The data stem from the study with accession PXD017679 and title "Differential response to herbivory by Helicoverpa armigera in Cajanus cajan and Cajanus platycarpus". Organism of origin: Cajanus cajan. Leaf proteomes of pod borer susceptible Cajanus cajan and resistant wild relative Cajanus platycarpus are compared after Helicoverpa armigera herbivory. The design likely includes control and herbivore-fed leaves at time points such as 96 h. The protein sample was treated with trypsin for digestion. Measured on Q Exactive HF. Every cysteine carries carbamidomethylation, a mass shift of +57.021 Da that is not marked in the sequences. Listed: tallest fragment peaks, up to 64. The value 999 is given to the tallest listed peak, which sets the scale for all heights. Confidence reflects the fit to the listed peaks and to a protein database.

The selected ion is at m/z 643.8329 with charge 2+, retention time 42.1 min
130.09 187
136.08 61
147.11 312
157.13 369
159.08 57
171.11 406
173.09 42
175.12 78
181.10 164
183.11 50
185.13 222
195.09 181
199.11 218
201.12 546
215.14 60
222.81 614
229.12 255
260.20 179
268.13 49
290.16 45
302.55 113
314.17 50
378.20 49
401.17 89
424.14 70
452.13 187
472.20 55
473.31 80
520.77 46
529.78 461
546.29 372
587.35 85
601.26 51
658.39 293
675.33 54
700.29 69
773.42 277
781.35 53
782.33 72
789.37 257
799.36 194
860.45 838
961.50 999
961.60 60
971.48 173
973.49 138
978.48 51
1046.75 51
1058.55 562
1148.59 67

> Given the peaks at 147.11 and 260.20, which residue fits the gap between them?
Difference 113.09, in line with leucine or isoleucine (L/I) (residue mass 113.08).

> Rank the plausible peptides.
- VEPTSDANNVLK [99%]

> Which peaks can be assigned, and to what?
130.09: y1-NH3
147.11: y1
171.11: internal PT-CO
181.10: internal PT-H2O
199.11: internal PT
201.12: a2
229.12: b2
260.20: y2
401.17: internal PTSD
472.20: internal PTSDA
473.31: y4
520.77: y10-H2O++
529.78: y10++
587.35: y5
658.39: y6
773.42: y7
860.45: y8
961.50: y9
1058.55: y10

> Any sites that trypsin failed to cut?
No, none.

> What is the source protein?
Protease Do-like 2, chloroplastic (KK1_010768, A0A151TWT3), residues 349 to 360.

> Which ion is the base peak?
m/z 961.50 corresponds to y9, i.e. the last 9 residues (TSDANNVLK), charge 1+.